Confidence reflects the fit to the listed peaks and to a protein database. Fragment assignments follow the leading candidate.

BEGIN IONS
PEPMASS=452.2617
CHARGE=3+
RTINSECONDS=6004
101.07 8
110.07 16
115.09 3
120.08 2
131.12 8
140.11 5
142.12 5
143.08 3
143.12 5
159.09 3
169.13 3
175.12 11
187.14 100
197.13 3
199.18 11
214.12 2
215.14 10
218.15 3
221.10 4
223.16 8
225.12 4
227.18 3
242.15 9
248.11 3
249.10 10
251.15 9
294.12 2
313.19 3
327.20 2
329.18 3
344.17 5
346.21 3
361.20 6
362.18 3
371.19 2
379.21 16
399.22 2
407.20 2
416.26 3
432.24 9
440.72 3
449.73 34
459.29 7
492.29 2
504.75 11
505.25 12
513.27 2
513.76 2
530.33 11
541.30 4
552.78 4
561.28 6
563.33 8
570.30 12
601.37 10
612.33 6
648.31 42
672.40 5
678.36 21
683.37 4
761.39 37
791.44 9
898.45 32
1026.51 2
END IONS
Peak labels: 218.15 (y(2) +AK); 346.21 (y(3) +Q); 459.29 (y(4) +L); 530.33 (y(5) +A); 601.37 (y(6) +A); 672.40 (y(7) +A); 399.22 (b(3) +VDK[Propionyl]); 541.30 (b(5) +AA); 612.33 (b(6) +A); 683.37 (b(7) +A); 329.18 (y(3)-NH3); 101.07 (imm(Q))
Potential peptides:
- VDK[Propionyl]AAAAAAALQAK (40%)

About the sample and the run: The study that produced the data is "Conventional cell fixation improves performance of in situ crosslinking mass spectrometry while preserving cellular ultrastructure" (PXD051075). Organisms in this study: Escherichia coli and Homo sapiens. Sample details: strain: A549; material: cells; treatment: 4% formaldehyde fixation; dose: 1 mM labeling reagent; time: 30 min labeling; medium: Ham's F-12K with 10% FBS. Digestion: trypsin. Instrument used: Orbitrap Eclipse. Fragmentation used: HCD.